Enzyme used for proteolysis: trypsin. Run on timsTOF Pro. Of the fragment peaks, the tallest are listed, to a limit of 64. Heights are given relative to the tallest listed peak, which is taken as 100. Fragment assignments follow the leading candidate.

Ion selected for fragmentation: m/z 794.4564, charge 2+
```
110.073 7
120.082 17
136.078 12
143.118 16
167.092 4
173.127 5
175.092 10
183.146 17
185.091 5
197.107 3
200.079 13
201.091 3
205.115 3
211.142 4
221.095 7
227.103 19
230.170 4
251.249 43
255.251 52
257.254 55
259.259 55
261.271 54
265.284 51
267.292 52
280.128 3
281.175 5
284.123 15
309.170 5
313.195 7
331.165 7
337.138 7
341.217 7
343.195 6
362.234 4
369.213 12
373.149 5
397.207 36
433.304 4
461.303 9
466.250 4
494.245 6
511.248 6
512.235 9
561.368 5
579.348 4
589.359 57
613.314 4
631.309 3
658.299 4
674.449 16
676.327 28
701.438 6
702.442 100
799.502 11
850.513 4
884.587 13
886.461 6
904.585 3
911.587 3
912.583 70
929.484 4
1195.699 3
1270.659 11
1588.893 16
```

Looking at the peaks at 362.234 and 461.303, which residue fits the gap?
gap=99.069; residue=valine (V); residue mass=99.068

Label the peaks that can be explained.
280.128 y2+ +NF, 676.327 y6+, 886.461 y8+ +PL, 362.234 b1+ +(+304.21)-G, 461.303 b2+ +V, 589.359 b3+ +Q, 702.442 b4+ +I, 799.502 b5+ +P, 912.583 b6+ +L, 1195.699 b9+ +PEG, 433.304 a2+, 561.368 a3+, 674.449 a4+, 884.587 a6+, 284.123 int PEG, 341.217 int VQI, 397.207 int LPEG, 511.248 int PEGIN, 120.082 immonium F

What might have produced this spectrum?
(+304.21)-GVQIPLPEGINF
Est. probability: 0.99
Lower-ranked matches: none